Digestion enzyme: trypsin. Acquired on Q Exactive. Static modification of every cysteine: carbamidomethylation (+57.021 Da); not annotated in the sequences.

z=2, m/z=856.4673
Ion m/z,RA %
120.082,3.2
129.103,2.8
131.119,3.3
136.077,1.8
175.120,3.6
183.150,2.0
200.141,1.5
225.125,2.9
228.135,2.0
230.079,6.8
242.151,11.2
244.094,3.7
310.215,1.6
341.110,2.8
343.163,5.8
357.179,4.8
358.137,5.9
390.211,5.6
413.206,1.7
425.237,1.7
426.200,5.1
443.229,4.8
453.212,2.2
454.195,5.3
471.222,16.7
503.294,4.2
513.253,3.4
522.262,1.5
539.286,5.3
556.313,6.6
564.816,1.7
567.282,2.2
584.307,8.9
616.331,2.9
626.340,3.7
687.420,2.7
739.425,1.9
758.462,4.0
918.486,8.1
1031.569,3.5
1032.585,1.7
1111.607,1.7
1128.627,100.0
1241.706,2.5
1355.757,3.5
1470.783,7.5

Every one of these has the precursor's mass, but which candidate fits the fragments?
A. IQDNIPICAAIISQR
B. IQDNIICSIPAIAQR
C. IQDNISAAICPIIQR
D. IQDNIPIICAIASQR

Choice A, IQDNIPICAAIISQR. Matched b and y ions by option: 16 for A, 10 for B, 10 for C and 13 for D.

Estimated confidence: 99%
Annotation: y1 = 175.120, NI-CO internal = 200.141, b2-NH3 = 225.125, NI internal = 228.135, DN internal = 230.079, b2 = 242.151, QD internal = 244.094, DNI internal = 343.163, b3 = 357.179, QDN internal = 358.137, y3 = 390.211, a4 = 443.229, b4-H2O = 453.212, b4-NH3 = 454.195, b4 = 471.222, y4 = 503.294, PICAA internal = 513.253, a5 = 556.313, y10^2 = 564.816, b5-NH3 = 567.282, b5 = 584.307, PICAAI internal = 626.340, y6 = 687.420, y7 = 758.462, y8 = 918.486, y9 = 1031.569, y10-NH3 = 1111.607, y10 = 1128.627, y11 = 1241.706, y12 = 1355.757, y13 = 1470.783